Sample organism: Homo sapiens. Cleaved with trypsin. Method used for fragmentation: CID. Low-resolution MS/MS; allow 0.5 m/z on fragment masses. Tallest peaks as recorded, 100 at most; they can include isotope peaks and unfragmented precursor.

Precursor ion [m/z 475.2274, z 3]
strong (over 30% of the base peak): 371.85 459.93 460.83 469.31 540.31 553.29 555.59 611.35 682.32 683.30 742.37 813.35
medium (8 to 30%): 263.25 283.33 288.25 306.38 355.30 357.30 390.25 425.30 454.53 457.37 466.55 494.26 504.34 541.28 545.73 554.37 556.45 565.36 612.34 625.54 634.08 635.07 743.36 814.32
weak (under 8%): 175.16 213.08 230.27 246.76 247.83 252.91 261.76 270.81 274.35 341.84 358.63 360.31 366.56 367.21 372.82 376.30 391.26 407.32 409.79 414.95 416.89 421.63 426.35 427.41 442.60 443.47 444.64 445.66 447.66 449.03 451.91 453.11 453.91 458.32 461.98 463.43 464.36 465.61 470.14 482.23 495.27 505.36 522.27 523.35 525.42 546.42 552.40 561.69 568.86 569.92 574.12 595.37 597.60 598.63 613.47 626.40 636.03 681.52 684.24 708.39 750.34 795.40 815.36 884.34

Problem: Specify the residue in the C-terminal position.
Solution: Residue: arginine (R).

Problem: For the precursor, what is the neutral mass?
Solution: Computed: 1422.660 Da. Method: (m/z − 1.00728) × 3.

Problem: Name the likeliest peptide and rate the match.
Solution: (+229.16)-C(+57.02)YEMAS(+27.99)HLR, probable, 90%

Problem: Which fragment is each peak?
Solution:
* 175.16 = y1
* 288.25 = y2
* 425.30 = y3
* 540.31 = y4
* 611.35 = y5
* 306.38 = y5²⁺
* 742.37 = y6
* 371.85 = y6²⁺
* 390.25 = b1
* 553.29 = b2
* 682.32 = b3
* 813.35 = b4
* 884.34 = b5
* 625.54 = b8²⁺
* 469.31 = parent-H2O³⁺
* 391.26 = b1 M+1
* 426.35 = y3 M+1
* 541.28 = y4 M+1
* 554.37 = b2 M+1
* 612.34 = y5 M+1
* 683.30 = b3 M+1
* 743.36 = y6 M+1
* 814.32 = b4 M+1